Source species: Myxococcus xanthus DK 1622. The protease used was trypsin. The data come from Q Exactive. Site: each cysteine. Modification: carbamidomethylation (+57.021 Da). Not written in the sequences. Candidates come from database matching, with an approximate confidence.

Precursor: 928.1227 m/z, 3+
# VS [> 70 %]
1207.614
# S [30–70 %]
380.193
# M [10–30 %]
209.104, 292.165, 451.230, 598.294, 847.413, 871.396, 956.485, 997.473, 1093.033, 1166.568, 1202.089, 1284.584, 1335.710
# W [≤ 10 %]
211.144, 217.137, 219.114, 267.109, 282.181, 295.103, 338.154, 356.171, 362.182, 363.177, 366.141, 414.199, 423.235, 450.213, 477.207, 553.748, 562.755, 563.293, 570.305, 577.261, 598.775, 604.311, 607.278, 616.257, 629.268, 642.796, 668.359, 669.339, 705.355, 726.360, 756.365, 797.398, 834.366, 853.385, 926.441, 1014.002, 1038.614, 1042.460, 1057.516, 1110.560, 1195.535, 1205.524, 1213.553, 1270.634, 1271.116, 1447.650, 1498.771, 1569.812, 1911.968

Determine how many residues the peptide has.
26 residues.

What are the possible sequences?
#1 LEHAFASDPSSAAYKPLAEAYLSMGR, high

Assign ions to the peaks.
363.177 [y3], 450.213 [y4], 563.293 [y5], 726.360 [y6], 797.398 [y7], 926.441 [y8], 997.473 [y9], 1110.560 [y10], 1207.614 [y11], 604.311 [y11++], 1335.710 [y12], 668.359 [y12++], 1498.771 [y13], 1569.812 [y14], 1911.968 [y18], 956.485 [y18++], 1014.002 [y19++], 1057.516 [y20++], 1093.033 [y21++], 1166.568 [y22++], 1202.089 [y23++], 847.413 [y24+++], 380.193 [b3], 451.230 [b4], 598.294 [b5], 669.339 [b6], 756.365 [b7], 871.396 [b8], 1213.553 [b12], 607.278 [b12++], 1284.584 [b13], 642.796 [b13++], 1447.650 [b14], 362.182 [b3-H2O], 853.385 [b8-H2O], 562.755 [b11-H2O++], 1195.535 [b12-H2O], 423.235 [a4], 570.305 [a5], 209.104 [HA internal], 211.144 [PL internal], 219.114 [AF internal], 267.109 [EH internal], 282.181 [PLA internal], 292.165 [YK internal], 356.171 [HAF internal], 414.199 [PSSAA internal], 577.261 [PSSAAY internal]